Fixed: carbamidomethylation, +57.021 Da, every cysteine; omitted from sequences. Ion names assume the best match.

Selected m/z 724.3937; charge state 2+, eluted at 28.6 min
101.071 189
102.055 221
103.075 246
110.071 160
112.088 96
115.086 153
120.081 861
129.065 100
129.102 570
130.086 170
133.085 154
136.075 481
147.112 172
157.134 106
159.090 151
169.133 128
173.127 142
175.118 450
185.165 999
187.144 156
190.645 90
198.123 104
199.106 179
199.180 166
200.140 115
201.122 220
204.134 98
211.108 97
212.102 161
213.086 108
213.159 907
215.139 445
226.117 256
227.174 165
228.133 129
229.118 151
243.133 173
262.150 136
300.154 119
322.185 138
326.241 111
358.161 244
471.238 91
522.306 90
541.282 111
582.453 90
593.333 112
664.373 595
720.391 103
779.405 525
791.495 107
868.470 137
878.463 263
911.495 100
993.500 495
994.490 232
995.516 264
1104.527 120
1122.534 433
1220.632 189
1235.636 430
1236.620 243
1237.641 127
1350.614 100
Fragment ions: immonium E (102.055), immonium R-NH3 (112.088), immonium F (120.081), int. LS-CO (173.127), y1 (175.118), a2 (185.165), int. LL-CO (199.180), int. LS (201.122), b2 (213.159), int. LE-CO (215.139), int. LL (227.174), int. LE (243.133), y2 (262.150), b3 (326.241), int. LED (358.161), y4 (522.306), y5 (593.333), y6 (664.373), y7 (779.405), y8 (878.463), y9 (993.500), y10-H2O (1104.527), y10 (1122.534), y11 (1235.636)
Best match: VLLEDVDAAFLSR
Posterior probability: 99%
Modified residues: none
Elemental formula: C65H106N16O21
Calculated monoisotopic mass: 1446.7718 Da
Mass error: +0.7 ppm
Share of listed intensity explained: 56%
Backbone bonds with an ion: 10 of 12
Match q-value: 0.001
Source protein: Mitochondrial chaperone BCS1 (BCS1L, Q9Y276)
Protein positions: 279-291
Species: Homo sapiens
Peptide ends: one end was not made by the enzyme
Order not shown by the fragments: V1-L2, F10-L11

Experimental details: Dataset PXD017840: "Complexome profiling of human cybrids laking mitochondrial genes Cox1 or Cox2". organism=Homo sapiens. Experimental condition: run type: fraction series; strain: 143B osteosarcoma-derived cybrid; genotype: lacking mitochondrial MT-CO1 (Cox1); extract: blue-native gel slice, in-gel tryptic digest; fraction: 30. Digestion: trypsin. Spectra from Q Exactive, fragmentation method HCD.